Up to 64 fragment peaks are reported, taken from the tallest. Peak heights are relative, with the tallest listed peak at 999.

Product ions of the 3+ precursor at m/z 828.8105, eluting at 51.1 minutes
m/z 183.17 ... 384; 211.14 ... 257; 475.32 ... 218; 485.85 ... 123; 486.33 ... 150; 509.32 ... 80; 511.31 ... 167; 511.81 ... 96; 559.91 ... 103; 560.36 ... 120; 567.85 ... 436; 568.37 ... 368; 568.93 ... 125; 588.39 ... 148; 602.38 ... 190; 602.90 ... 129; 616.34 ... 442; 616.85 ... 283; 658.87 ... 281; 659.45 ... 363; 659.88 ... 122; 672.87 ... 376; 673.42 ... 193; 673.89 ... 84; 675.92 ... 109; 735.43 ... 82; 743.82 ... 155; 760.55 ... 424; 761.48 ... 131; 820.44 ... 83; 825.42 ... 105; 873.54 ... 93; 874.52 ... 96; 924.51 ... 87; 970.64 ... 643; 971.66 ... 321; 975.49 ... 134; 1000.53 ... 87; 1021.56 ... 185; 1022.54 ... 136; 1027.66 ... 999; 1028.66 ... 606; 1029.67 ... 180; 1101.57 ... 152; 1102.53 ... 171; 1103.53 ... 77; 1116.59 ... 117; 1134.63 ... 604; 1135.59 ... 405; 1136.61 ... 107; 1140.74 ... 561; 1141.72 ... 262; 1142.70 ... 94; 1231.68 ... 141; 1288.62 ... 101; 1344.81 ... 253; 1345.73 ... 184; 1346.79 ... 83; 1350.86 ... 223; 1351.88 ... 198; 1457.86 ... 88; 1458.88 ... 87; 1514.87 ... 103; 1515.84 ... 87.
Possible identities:
#1 IPVGLSDHSLDPIIGPITAISLGAK, probability 0.98
Modified residues: none
Chemical formula: C113H190N28O34
Monoisotopic mass: 2483.3999 Da
Bonds covered: 11 of 24
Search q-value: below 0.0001
Residues the ladder does not order: I1-P2, V3-D11, S21-K25
Labelled peaks: 475.32: y5, 588.39: y6, 659.45: y7, 760.55: y8, 873.54: y9, 970.64: y10, 485.85: y10²⁺, 1027.66: y11, 1140.74: y12, 1350.86: y14, 675.92: y14²⁺, 211.14: b2, 1134.63: b11, 567.85: b11²⁺, 1231.68: b12, 616.34: b12²⁺, 1344.81: b13, 672.87: b13²⁺, 1457.86: b14, 1514.87: b15, 1116.59: b11-H2O, 183.17: a2, 761.48: y8 iso1, 971.66: y10 iso1, 1028.66: y11 iso1, 1135.59: b11 iso1, 1141.72: y12 iso1, 1345.73: b13 iso1, 1351.88: y14 iso1, 1458.88: b14 iso1, 1515.84: b15 iso1

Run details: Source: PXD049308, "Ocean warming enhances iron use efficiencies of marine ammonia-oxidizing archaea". The sample was prepared from Nitrosopumilus maritimus SCM1. Sample conditions: strain: SCM1; material: whole cells; medium: trace metal clean medium with 1 mM ammonia. Protease for the digest: trypsin. The spectra were recorded on Orbitrap Fusion. MS2 resolution: low (0.5 m/z tolerance).